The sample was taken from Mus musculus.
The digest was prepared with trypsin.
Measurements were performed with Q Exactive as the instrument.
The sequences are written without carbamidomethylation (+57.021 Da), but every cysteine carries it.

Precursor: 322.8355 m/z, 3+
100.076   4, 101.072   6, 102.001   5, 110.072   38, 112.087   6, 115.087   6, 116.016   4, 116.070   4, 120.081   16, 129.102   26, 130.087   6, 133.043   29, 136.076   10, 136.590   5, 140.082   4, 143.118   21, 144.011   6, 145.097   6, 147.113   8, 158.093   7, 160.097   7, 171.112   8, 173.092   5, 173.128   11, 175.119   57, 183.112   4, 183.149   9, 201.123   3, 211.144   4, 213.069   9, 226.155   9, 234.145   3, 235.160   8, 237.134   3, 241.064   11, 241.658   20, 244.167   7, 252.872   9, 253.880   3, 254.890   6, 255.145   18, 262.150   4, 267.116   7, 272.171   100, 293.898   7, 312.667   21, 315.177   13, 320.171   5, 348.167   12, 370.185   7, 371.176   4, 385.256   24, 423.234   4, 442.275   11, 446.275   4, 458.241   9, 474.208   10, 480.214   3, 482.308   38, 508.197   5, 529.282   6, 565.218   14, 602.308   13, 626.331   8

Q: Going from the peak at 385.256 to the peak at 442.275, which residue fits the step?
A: Between the peaks lies a gap of 57.019, matching glycine (G), for which the residue mass is 57.021.

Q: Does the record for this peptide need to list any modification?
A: No, none.

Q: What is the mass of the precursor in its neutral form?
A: 965.485 Da; that is (m/z − 1.00728) times 3.

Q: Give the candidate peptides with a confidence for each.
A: QVHCGLPR
Assignment confidence: near certain

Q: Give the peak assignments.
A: y1 175.12; y2 272.17; y2^2 136.59; y3 385.26; y4 442.28; y5 602.31; y6^2 370.19; b6^2 348.17; y1-NH3 158.09; y2-NH3 255.15; b4-NH3 508.20; b5-NH3 565.22; a1 101.07; GL-CO internal 143.12; GL internal 171.11; LP-CO internal 183.15; LP internal 211.14; VH internal 237.13; Imm-H 110.07; Imm-R-NH3 112.09; Imm-C(cam) 133.04